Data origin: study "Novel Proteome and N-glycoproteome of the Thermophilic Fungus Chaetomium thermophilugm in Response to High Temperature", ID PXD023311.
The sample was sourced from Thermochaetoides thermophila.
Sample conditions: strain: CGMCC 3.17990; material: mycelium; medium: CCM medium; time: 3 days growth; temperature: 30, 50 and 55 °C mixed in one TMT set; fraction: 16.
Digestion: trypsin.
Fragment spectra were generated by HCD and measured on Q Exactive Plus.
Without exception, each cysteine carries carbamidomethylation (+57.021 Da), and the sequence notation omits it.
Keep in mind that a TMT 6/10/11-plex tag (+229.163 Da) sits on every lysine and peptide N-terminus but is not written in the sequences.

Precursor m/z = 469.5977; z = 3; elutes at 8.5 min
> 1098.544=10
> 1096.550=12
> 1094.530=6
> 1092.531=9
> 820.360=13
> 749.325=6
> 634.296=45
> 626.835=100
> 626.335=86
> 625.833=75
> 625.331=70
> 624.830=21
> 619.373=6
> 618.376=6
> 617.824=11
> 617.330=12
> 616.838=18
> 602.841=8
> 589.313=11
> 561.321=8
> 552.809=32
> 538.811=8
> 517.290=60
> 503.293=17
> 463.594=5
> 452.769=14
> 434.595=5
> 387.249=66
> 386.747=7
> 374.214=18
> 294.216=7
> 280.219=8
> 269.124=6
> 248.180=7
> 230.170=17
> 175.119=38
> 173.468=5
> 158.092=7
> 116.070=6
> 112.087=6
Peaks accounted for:
175.12	y1 +R
374.21	y3 +AQ
634.30	y5 +ME
749.33	y6 +D
820.36	y7 +A
294.22	b1^2 +K
387.25	b3^2 +AD
452.77	b4^2 +M
517.29	b5^2 +E
552.81	b6^2 +A
616.84	b7^2 +Q
158.09	y1-NH3
463.59	precursor-H2O^3
112.09	imm R-NH3
230.17	whole tag
Candidate: KADMEAQR (prob. 0.99)
PTMs: only the fixed ones; Calculated monoisotopic mass: 1405.7753 Da; Explained intensity: 40%; Bonds covered: 7 of 7; Protein match: Uncharacterized protein (CTHT_0060120, G0SEY3); Location: 240-247; Protein's organism: Chaetomium thermophilum; Measured neutral mass: 1405.771 Da